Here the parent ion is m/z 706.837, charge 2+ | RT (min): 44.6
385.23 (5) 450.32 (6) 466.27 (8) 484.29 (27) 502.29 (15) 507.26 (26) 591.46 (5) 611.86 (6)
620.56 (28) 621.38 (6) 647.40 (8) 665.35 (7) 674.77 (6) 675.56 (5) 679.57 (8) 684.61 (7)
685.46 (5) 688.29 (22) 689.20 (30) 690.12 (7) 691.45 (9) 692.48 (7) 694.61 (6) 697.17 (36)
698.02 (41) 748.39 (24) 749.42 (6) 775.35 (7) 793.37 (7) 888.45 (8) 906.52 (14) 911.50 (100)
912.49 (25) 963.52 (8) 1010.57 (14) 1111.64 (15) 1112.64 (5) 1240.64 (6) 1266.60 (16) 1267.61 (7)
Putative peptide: TAETVYQIGDGMK 99%
Formula: C60H97N15O22S
Calculated monoisotopic mass: 1411.6653 Da
Share of listed intensity explained: 66%
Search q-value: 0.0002
Source protein: N-acetylmuramoyl-L-alanine amidase,autolysin cwp6 (cwp6, Q183L9)
Position in protein: 448-460
Species: Clostridioides difficile
Order taken from the database: T1-A2, D10-M12
Ion assignments:
385.23 (5)[b4-H2O] 450.32 (6)[y4] 466.27 (8)[n/a] 484.29 (27)[b5-H2O] 502.29 (15)[b5] 507.26 (26)[y5] 591.46 (5)[n/a] 611.86 (6)[y11-H2O++]
620.56 (28)[n/a] 621.38 (6)[n/a] 647.40 (8)[n/a] 665.35 (7)[b6] 674.77 (6)[n/a] 675.56 (5)[n/a] 679.57 (8)[n/a] 684.61 (7)[n/a]
685.46 (5)[n/a] 688.29 (22)[n/a] 689.20 (30)[n/a] 690.12 (7)[n/a] 691.45 (9)[n/a] 692.48 (7)[n/a] 694.61 (6)[n/a] 697.17 (36)[n/a]
698.02 (41)[parent-H2O++] 748.39 (24)[y7] 749.42 (6)[y7 isotope] 775.35 (7)[b7-H2O] 793.37 (7)[b7] 888.45 (8)[b8-H2O] 906.52 (14)[b8] 911.50 (100)[y8]
912.49 (25)[y8 isotope] 963.52 (8)[b9] 1010.57 (14)[y9] 1111.64 (15)[y10] 1112.64 (5)[y10 isotope] 1240.64 (6)[y11] 1266.60 (16)[b12] 1267.61 (7)[b12 isotope]

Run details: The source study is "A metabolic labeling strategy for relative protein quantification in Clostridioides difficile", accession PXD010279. The origin of the sample is Clostridioides difficile 630. The sample: strain: 630Δerm; material: cells; extract: cytosolic protein fraction; medium: brain heart infusion (BHI) complex medium; time: late exponential phase; internal standard: 15N-labelled cells grown on 15N-CDCM. Enzyme used for proteolysis: trypsin. Measured on LTQ Orbitrap Velos (CID). Fragment tolerance: 0.5 m/z.